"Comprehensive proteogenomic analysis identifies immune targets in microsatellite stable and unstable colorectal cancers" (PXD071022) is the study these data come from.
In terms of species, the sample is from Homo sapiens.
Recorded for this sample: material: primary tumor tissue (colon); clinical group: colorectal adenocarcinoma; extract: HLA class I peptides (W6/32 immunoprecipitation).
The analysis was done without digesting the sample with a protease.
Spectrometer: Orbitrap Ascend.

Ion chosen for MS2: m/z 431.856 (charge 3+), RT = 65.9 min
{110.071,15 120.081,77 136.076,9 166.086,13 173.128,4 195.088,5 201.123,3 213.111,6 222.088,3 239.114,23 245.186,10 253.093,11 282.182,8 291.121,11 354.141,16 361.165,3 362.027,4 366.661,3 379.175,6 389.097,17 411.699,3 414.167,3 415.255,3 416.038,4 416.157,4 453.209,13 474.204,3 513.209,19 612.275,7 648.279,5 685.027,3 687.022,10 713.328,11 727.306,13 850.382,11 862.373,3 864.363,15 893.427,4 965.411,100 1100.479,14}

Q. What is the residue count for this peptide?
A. It has 10 residues.

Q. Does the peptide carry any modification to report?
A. No reportable modification.

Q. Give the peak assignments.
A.
Imm-H: 110.071
Imm-F: 120.081
Imm-Y: 136.076
y1: 166.086
b2: 239.114
internal HD: 253.093
y4^2: 291.121
b3: 354.141
internal YHD: 416.157
b4: 453.209
b8-18^2: 474.204
internal PYHD: 513.209
b6: 713.328
b7: 850.382
b8: 965.411

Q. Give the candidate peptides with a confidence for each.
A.
1. THDVPYHDYF [99%]

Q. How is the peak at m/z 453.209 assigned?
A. mz=453.209; ion=b4; description=the first 4 residues (THDV), charge 1+

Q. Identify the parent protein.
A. Protein Aster-B (GRAMD1B, Q3KR37), residues 469 to 478 (shared; other genes: 1).

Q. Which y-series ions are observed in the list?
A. y1 and y4.